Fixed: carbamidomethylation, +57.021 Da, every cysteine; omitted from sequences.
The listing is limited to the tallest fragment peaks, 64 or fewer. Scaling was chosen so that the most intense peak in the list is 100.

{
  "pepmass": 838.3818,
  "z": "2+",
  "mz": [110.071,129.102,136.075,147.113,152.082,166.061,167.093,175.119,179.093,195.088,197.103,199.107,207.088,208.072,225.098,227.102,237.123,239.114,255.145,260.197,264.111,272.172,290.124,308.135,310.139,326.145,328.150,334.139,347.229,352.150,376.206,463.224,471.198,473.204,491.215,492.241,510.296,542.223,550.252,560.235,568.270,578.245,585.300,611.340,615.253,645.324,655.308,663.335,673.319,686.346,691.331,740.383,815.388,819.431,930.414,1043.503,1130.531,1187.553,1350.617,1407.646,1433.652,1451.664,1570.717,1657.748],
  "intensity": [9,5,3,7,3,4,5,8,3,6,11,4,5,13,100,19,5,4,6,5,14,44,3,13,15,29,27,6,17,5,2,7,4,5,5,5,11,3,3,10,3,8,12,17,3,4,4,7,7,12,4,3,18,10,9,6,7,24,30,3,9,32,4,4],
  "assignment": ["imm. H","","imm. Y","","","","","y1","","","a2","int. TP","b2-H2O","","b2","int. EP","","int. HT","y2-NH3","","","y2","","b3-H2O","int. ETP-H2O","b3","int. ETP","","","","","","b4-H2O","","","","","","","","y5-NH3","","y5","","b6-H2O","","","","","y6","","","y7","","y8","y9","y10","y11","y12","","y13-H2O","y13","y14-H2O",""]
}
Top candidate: SHTYGSLDETPSEPR [99%]
Modified residues: none | Chemical formula: C70H106N20O28 | Matched intensity: 68% | Bonds covered: 11 of 14

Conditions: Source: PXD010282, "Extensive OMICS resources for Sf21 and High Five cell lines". The study's record names Spodoptera frugiperda and Trichoplusia ni. Experimental condition: strain: Sf21; material: cells; extract: tryptic peptides, high pH reversed-phase prefractionated; method: MaxQuant Andromeda peak list, HCD FTMS. Digestion protease: trypsin. Processing: isotope clusters collapsed and converted to charge 1; other peaks left as measured.